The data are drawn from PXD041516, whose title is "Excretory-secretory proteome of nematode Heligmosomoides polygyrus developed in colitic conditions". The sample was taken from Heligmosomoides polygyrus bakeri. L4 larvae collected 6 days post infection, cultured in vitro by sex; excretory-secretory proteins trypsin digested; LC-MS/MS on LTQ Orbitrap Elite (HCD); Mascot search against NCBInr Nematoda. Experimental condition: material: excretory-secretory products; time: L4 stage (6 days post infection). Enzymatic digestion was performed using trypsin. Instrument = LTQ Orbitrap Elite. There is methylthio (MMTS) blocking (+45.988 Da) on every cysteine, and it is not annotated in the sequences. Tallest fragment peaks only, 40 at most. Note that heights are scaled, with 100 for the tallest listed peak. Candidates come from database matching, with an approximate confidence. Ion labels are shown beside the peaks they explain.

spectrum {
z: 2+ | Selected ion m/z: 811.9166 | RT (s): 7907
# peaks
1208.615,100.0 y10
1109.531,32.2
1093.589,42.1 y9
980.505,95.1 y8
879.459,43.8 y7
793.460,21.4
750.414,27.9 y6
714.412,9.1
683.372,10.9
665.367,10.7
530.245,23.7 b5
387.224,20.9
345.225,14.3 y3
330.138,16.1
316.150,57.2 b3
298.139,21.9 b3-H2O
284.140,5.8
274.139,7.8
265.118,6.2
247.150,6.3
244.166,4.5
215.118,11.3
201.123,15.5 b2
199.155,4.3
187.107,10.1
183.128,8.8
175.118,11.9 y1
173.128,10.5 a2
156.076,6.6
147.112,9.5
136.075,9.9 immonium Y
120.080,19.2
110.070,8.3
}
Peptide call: LSDVDLTELYEGLR [99%]
PTMs: none
Molecular formula: C71H115N17O26
Monoisotopic mass: 1621.8199 Da
Explained intensity: 67%
Bonds covered: 9 of 13
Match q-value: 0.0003
Protein: Pyridoxal kinase (HPBE_LOCUS9989, A0A3P8CE29)
Position in protein: 76-89
Protein's organism: Heligmosomoides polygyrus
Residues the ladder does not order: L1-S2, L9-E11, G12-L13